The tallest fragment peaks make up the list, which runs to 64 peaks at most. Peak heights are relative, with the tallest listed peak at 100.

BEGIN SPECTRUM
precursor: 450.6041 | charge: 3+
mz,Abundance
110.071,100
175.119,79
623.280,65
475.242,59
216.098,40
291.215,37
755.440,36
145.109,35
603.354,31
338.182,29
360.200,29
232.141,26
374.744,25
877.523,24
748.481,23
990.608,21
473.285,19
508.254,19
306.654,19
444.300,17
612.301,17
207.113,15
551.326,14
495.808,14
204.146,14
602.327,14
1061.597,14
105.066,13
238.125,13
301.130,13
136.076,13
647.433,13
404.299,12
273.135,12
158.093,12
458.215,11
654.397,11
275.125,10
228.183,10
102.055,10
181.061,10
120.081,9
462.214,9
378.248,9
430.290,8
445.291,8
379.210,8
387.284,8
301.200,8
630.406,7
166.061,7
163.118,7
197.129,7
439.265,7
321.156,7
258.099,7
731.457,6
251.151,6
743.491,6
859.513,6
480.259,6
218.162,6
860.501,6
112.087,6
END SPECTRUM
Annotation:
175.119  y1
647.433  y4
748.481  y5
374.744  y5++
877.523  y6
439.265  y6++
990.608  y7
495.808  y7++
232.141  b1
360.200  b2
473.285  b3
602.327  b4
158.093  y1-NH3
430.290  y2-NH3
630.406  y4-NH3
731.457  y5-NH3
859.513  y6-H2O
860.501  y6-NH3
551.326  y8-NH3++
204.146  a1
445.291  a3
102.055  imm. E
112.087  imm. R-NH3
145.109  whole tag
Candidate sequences:
1. [iTRAQ4plex]-SQLETSLK[iTRAQ4plex]R - 99%
Modified residues: an iTRAQ 4-plex tag on the N-terminus and an iTRAQ 4-plex tag on K8 | Molecular formula: C52[13C]6H104N16[15N]2O18 | Calculated monoisotopic mass: 1348.7918 Da | Share of listed intensity explained: 37% | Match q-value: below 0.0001 | Protein match: Aflatoxin B1 aldehyde reductase member 2 (Akr7a2, Q8CG76) | Observed mass: 1348.790 Da | Order not fixed by the main ion series: S6-K8

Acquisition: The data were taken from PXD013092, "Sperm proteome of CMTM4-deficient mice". Species: Mus musculus. The sample: material: sperm; itraq mix: Cmtm4 knockout and wild type. The peptides come from proteins digested with trypsin. The spectra were recorded on Q Exactive.